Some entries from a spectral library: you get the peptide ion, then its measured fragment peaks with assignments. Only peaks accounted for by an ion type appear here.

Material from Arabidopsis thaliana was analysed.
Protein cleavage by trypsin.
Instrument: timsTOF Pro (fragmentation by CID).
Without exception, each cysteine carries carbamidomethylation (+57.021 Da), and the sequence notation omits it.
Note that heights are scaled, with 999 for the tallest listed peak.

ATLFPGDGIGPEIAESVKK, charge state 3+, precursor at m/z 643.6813
286.182 121 b3
433.245 317 b4
461.305 85 y4
637.676 124 p-H2O+++
700.375 30 y14++
739.906 85 y15-H2O++
774.467 92 y7
878.985 87 y17++
879.490 180 y17++ isotope
903.522 65 y8
1000.568 57 y9
1057.599 51 y10
1496.796 31 y15
1643.885 999 y16
Confidence: high

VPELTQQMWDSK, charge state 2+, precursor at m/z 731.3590
234.146 17 y2
326.176 15 b3
517.239 21 y4-H2O
535.251 33 y4
540.310 43 b5
776.341 83 y6-H2O
904.406 17 y7-H2O
905.397 30 y7-NH3
922.428 20 y7
927.463 31 b8
1023.463 90 y8
1136.552 80 y9
1228.552 17 b10
1362.652 492 y11
1461.719 999 p
Confidence: high

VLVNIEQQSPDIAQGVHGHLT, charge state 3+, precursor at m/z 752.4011
214.122 110 y4++
327.205 164 internal LVN
426.280 240 b4
440.294 159 internal LVNI
460.241 105 y9++
666.349 386 y13++
668.405 212 b6
720.391 245 y7
721.869 221 y14-NH3++
796.462 296 b7
830.444 227 y8-H2O
848.443 185 y8
850.414 395 y16-NH3++
858.933 306 y16++
919.463 196 y9
972.478 116 y18++
1078.563 97 y20++
1226.648 105 y12-H2O
1244.651 999 y12
1459.762 370 y14
1716.849 693 y16
1926.968 172 y18-NH3
1943.998 455 y18
Confidence: high